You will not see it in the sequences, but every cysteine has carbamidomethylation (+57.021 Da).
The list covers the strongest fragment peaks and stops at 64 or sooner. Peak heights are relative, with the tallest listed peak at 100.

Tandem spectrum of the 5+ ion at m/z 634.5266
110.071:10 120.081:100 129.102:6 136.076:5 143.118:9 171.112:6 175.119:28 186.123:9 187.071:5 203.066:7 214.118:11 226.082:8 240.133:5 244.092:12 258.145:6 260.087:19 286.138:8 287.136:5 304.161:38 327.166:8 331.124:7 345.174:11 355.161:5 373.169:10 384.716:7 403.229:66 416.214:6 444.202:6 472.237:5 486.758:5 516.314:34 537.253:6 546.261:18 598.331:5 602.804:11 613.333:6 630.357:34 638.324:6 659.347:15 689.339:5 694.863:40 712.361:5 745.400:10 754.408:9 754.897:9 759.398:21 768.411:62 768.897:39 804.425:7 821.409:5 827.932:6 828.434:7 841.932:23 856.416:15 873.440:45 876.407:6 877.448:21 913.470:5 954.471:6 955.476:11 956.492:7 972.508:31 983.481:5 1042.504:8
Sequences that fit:
1. ADEKYFISHILAFFAASDGIVNENLVER [99%]
PTMs: none
Elemental formula: C145H218N36O44
Calculated mass: 3167.5928 Da
Precursor error: +1.2 ppm
Matched intensity: 75%
Taxon: Homo sapiens
Residues whose order the peaks leave open: A1-D2, E3-H9, A16-S17, D18-G19
Fragment annotation: [(175.119, "y1"), (304.161, "y2"), (403.229, "y3"), (516.314, "y4"), (630.357, "y5"), (759.398, "y6"), (873.440, "y7"), (972.508, "y8"), (486.758, "y8 2+"), (187.071, "b2"), (546.261, "b9 2+"), (602.804, "b10 2+"), (659.347, "b11 2+"), (694.863, "b12 2+"), (841.932, "b14 2+"), (877.448, "b15 2+"), (956.492, "b17 2+"), (1042.504, "b19 2+"), (287.136, "y2-NH3"), (613.333, "y5-NH3"), (856.416, "y7-NH3"), (955.476, "y8-NH3"), (537.253, "b9-H2O 2+"), (143.118, "GI-CO internal"), (171.112, "GI internal"), (186.123, "VN-CO internal"), (203.066, "SD internal"), (214.118, "VN internal"), (226.082, "NE-H2O internal"), (240.133, "EK-H2O internal"), (244.092, "NE internal"), (258.145, "EK internal"), (260.087, "SDG internal"), (286.138, "DGI internal"), (331.124, "ASDG internal"), (355.161, "DEK-H2O internal"), (373.169, "DEK internal"), (110.071, "imm. H"), (120.081, "imm. F"), (136.076, "imm. Y")]

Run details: In terms of species, the sample is from Homo sapiens. The enzyme used for digestion was trypsin. The method of fragmentation was HCD.